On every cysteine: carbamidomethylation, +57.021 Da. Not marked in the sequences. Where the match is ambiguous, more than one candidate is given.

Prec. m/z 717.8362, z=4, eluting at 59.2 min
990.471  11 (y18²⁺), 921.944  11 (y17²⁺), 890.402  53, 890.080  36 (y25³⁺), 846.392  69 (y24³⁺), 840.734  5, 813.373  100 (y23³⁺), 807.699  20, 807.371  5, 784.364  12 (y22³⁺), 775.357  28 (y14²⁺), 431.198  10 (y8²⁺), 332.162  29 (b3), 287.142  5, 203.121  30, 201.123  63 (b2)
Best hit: SLMVSADNAHGVHPNYADKHDGNHGPK (0.90)
Modifications: none
Theoretical neutral mass: 2867.3158 Da
Precursor error: -0.0 ppm
Explained intensity: 76%
Cleavages seen: 8 of 26
Species: Pseudomonas putida

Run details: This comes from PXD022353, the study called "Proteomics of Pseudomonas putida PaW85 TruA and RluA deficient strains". The sample analysed here came from Pseudomonas putida KT2440. Conditions of this sample: strain: PaW85 (KT2440 isogenic); material: whole cells; genotype: truA deletion; medium: M9 glucose + casamino acids; time: mid-log phase. The digest was prepared with trypsin. Which instrument? LTQ Orbitrap XL.